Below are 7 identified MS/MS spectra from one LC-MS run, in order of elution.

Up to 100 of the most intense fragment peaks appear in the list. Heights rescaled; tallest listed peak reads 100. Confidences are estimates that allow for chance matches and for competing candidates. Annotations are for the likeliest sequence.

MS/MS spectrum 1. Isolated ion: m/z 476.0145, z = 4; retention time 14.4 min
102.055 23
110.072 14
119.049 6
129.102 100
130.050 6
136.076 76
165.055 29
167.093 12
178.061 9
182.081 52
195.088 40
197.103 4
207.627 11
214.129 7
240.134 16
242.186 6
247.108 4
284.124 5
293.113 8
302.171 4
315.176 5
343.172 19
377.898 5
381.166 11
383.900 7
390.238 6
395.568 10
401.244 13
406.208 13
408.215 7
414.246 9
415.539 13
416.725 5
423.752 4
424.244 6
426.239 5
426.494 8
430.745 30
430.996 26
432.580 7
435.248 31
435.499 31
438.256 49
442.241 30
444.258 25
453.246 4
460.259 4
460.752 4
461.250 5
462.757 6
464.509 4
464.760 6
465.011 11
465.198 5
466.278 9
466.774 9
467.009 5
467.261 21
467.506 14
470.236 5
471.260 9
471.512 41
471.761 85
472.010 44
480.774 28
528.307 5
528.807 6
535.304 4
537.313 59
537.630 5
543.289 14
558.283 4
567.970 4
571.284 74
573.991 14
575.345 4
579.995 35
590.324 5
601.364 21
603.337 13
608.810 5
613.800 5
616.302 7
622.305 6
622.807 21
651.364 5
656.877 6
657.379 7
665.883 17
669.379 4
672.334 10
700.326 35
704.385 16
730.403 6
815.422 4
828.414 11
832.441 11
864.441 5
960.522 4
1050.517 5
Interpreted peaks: immonium E (102.06), immonium H (110.07), immonium Y (136.08), y1 (182.08), b2-NH3 (197.10), b2 (214.13), internal-KI (242.19), y4^2 (302.17), a3 (315.18), b3 (343.17), y9^3 (401.24), y6-NH3^2 (408.22), a4 (414.25), y6^2 (416.73), b4 (442.24), y10^3 (444.26), y3 (466.28), b8^2 (471.26), parent-H2O^4 (471.51), parent-NH3^4 (471.76), parent-NH3^4 iso1 (472.01), y7^2 (480.77), y8-H2O^2 (528.31), y8-NH3^2 (528.81), b9^2 (535.30), y8^2 (537.31), a5 (543.29), b5 (571.28), b14^3 (573.99), b10-H2O^2 (590.32), y9^2 (601.36), y4 (603.34), y10-H2O^2 (656.88), y10-H2O^2 iso1 (657.38), y10^2 (665.88), a6 (672.33), b6 (700.33), y5 (704.39), y11^2 (730.40), y6-NH3 (815.42), b7 (828.41), y6 (832.44)
Leading candidate: GREVEEKIKQTHRKY
Match probability: 99%
Precursor error: +0.5 ppm; Stretches of unproven order: G1-R2, R13-K14

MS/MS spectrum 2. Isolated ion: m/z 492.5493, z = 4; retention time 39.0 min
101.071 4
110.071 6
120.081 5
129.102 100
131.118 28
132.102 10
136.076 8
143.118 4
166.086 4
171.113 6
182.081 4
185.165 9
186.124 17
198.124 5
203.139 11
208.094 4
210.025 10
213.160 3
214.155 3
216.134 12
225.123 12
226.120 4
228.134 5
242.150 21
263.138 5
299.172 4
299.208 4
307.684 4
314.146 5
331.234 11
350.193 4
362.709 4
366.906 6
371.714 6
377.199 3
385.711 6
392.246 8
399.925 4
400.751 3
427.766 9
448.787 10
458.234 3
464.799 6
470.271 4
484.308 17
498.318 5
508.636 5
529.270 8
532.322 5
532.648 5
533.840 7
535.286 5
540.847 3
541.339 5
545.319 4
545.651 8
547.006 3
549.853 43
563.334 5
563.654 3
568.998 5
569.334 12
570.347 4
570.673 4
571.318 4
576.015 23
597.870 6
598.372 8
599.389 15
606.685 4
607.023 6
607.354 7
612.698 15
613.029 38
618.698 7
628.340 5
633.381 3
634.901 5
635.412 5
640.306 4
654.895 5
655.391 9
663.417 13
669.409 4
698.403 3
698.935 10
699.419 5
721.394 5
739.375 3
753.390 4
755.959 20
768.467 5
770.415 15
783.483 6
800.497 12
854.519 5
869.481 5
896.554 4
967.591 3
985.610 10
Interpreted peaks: immonium Q (101.07), y1 (132.10), y2 (203.14), a2 (214.16), b2-NH3 (225.12), internal-GAV (228.13), b2 (242.15), internal-AGAV (299.17), internal-IGK (299.21), internal-NAGA (314.15), y3 (331.23), b7^2 (350.19), y11^3 (366.91), b8-NH3^2 (377.20), b8^2 (385.71), y8-NH3^2 (392.25), y12^3 (399.93), y8^2 (400.75), internal-QSKN (458.23), y9^2 (464.80), y5-NH3 (541.34), y17^3 (547.01), y11^2 (549.85), b5 (571.32), y18^3 (576.02), y12^2 (599.39), b19^3 (612.70), y19^3 (618.70), y13^2 (634.90), y14-NH3^2 (654.90), y14^2 (663.42), y15^2 (698.94), b8-NH3 (753.39), y16^2 (755.96), b8 (770.42), y8 (800.50), y18-H2O^2 (854.52), b9 (869.48), y10 (985.61)
Leading candidate: LQSKNAGAVIGKGGKNIKAL
Match probability: 99%
Precursor error: -0.3 ppm; Stretches of unproven order: G13-I17

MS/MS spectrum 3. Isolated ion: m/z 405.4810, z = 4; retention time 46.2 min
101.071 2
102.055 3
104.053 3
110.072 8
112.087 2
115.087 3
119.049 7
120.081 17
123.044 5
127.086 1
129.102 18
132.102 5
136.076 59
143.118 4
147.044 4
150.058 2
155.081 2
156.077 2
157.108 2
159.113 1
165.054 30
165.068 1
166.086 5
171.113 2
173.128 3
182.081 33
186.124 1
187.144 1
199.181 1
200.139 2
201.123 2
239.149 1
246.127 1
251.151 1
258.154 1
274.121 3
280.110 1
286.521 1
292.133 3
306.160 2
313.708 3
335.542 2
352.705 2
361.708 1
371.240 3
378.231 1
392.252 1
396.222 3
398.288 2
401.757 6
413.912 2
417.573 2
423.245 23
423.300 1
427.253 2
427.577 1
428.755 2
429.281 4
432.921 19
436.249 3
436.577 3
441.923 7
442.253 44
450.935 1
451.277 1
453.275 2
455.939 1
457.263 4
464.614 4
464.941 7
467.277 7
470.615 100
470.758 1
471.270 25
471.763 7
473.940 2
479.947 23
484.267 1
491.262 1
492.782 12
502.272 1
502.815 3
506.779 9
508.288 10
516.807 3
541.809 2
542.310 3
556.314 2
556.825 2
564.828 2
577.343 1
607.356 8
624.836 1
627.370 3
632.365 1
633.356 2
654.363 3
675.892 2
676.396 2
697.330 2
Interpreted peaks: immonium E (102.06), immonium R-NH3 (112.09), immonium Y (136.08), y1 (182.08), b3^2 (186.12), b2 (258.15), b5^2 (313.71), b3 (371.24), b6^2 (378.23), b11^3 (423.25), b12^3 (442.25), b13^3 (479.95), y4-NH3 (491.26), b9^2 (506.78), y4 (508.29), b10^2 (556.31), y5 (607.36), y11^2 (624.84), b12-NH3^2 (654.36)
Leading candidate: RTIVREEGAVRGLY
Match probability: 99%
Precursor error: -0.1 ppm; Stretches of unproven order: R1-T2, V4-R5, E7-A9

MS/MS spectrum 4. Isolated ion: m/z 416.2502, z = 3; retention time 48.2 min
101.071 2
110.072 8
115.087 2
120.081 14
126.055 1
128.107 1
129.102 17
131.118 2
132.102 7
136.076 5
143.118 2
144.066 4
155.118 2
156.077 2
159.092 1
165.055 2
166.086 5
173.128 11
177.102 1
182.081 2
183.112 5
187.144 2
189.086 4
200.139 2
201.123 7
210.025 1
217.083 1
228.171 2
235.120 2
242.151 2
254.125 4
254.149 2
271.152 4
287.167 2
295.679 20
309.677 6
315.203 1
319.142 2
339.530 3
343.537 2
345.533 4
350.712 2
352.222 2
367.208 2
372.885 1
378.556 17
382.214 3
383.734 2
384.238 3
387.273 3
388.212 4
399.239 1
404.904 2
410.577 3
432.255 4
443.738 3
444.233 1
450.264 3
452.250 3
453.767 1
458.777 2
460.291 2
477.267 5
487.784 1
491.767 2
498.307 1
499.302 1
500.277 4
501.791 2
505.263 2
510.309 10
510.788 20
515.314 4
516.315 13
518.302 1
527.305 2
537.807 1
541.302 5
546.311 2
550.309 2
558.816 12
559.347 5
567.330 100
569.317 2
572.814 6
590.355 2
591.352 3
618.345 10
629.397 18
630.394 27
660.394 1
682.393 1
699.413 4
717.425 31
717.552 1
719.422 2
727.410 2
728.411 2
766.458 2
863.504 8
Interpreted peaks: immonium H (110.07), y1 (132.10), a2 (200.14), internal-PH (235.12), internal-NR (271.15), b5^2 (309.68), y5^2 (315.20), b3-NH3 (367.21), y9^3 (378.56), y6^2 (383.73), b3 (384.24), y3 (387.27), parent-NH3^3 (410.58), y7^2 (432.26), y4-H2O (498.31), b8-NH3^2 (500.28), y8-NH3^2 (501.79), internal-NRPH (505.26), y8^2 (510.31), y4 (516.32), y9-NH3^2 (558.82), y9^2 (567.33), a5 (590.36), b5 (618.35), y5 (629.40), y6 (766.46), y7 (863.50)
Leading candidate: INRPHLERVL
Match probability: 99%
Precursor error: -1.5 ppm; Stretches of unproven order: R8-V9
Likely also present: LSAVRATL/2 at m/z 415.76, with b2 (201.12), y4 (460.29), y6 (630.39), b7 (699.41), y7 (717.43)

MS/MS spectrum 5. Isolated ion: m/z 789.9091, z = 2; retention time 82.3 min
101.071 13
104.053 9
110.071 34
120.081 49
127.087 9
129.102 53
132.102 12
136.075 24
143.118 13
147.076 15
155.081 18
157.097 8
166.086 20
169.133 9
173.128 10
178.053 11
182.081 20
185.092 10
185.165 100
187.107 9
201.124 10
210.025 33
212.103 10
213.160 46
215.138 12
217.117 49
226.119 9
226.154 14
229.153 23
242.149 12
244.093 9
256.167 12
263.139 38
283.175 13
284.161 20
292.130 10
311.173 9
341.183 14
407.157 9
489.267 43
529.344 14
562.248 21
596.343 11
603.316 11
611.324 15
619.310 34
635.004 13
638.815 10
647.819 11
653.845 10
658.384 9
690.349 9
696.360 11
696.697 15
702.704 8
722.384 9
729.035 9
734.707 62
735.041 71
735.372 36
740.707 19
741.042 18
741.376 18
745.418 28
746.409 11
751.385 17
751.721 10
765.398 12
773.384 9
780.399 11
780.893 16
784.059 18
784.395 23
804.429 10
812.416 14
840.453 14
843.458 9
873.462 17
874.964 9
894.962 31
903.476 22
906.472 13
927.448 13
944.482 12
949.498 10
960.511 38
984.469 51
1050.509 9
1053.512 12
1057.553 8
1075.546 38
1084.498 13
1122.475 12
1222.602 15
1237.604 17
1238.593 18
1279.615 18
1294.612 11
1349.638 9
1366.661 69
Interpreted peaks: immonium Q (101.07), immonium F (120.08), y1 (132.10), a2 (185.17), b2 (213.16), internal-SGF (292.13), internal-SGFD (407.16), y4 (529.34), b6 (619.31), y5 (658.38), y6 (745.42), parent-H2O^2 (780.89), y8 (960.51), y9 (1075.55), y10 (1222.60), y11 (1279.62), y12-NH3 (1349.64), y12 (1366.66)
Leading candidate: LVSGFDSQSERQLL
Match probability: 99%
Precursor error: -0.8 ppm; Stretches of unproven order: L1-V2, S7-Q8, R11-L13

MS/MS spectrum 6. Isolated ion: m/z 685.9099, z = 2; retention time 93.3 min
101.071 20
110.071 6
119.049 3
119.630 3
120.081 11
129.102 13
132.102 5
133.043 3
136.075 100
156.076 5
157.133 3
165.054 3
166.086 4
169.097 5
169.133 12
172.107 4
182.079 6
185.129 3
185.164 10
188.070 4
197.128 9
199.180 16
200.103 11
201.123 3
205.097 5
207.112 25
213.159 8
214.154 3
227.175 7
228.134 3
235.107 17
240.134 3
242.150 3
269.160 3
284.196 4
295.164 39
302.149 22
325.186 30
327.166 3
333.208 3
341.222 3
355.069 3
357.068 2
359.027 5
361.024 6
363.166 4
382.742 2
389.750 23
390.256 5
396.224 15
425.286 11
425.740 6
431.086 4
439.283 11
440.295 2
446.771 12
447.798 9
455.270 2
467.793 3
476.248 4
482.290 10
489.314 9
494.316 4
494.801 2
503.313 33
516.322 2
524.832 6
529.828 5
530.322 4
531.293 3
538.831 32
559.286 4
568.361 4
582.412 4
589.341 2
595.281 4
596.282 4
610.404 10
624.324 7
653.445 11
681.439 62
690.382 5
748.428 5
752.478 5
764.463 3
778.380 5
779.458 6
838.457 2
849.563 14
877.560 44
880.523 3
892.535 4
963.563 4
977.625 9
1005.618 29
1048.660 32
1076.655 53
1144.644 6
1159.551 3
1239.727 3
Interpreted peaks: immonium Q (101.07), y1 (132.10), immonium Y (136.08), internal-LA-CO (157.13), internal-AP (169.10), internal-PV-CO (169.13), internal-QA-CO (172.11), internal-LA (185.13), internal-PV (197.13), a2 (199.18), internal-QA (200.10), internal-AY-CO (207.11), b2 (227.18), internal-VQ (228.13), internal-AY (235.11), internal-GLA (242.15), b3 (284.20), y2 (295.16), internal-PVQ (325.19), b7^2 (341.22), internal-QAY (363.17), b8^2 (389.75), internal-APVQ (396.22), b9^2 (439.28), b4 (440.30), y4-H2O (476.25), b10-NH3^2 (494.80), b10^2 (503.31), b11-H2O^2 (529.83), b11-NH3^2 (530.32), b11^2 (538.83), internal-PVQAY (559.29), b6 (610.40), a7 (653.45), b7 (681.44), y6 (690.38), a9 (849.56), b9 (877.56), a10 (977.63), b10 (1005.62), a11 (1048.66), b11 (1076.66), y11 (1144.64), b12 (1239.73)
Leading candidate: LIGRGLAPVQAYL
Match probability: 99%
Precursor error: -2.1 ppm; Stretches of unproven order: G5-L6

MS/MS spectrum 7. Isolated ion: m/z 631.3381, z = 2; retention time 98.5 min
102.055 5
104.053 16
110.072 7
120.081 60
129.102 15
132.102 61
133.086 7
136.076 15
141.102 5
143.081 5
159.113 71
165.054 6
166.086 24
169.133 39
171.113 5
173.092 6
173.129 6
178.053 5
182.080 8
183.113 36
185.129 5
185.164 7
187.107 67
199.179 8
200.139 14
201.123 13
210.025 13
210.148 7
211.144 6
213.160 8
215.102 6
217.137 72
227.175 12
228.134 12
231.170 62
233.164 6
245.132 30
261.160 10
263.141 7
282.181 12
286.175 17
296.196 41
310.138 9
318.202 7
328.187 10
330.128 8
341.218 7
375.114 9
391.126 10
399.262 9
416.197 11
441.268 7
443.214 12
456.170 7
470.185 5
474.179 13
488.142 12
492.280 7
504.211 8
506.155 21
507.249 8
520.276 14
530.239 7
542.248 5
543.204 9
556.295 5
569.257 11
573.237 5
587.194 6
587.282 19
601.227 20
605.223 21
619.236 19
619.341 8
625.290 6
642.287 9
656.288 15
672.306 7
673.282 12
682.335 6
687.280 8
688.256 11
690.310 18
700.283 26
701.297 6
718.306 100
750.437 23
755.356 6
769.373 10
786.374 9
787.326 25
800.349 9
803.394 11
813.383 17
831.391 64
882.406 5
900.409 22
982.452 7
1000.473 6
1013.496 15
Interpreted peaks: immonium M (104.05), y1 (132.10), y2-H2O (213.16), a2 (217.14), y2 (231.17), b2 (245.13), y3 (318.20), internal-DVL (328.19), internal-DDV (330.13), internal-GSDD (375.11), internal-MGSD (391.13), internal-DVLL (441.27), internal-DDVL (443.21), b5 (504.21), b6-H2O (601.23), b6 (619.24), a7 (690.31), b7 (718.31), a8 (803.39), b8-H2O (813.38), b8 (831.39), b10-H2O (1013.50)
Leading candidate: IMGSDDVLLSVL
Match probability: 99%
Precursor error: -1.5 ppm; Stretches of unproven order: I1-M2, G3-D5

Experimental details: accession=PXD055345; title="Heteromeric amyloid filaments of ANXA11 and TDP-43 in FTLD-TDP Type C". The specimen is from Homo sapiens. Sarkosyl-insoluble filaments were extracted from cortex of individuals with FTLD-TDP Type C and analysed by chymotryptic peptide mass spectrometry. The aim was to identify the proteins that make up the filaments, including ANXA11 together with TDP-43. Runs are STAGE-tip peptide fractions from two individuals. Recorded for this sample: material: prefrontal cortex, sarkosyl-insoluble filament extract; clinical group: FTLD-TDP type C; extract: sarkosyl-insoluble, chymotrypsin digest; fraction: 4. Proteins were proteolysed with chymotrypsin. Mass spectrometer Q Exactive Plus, fragmentation HCD.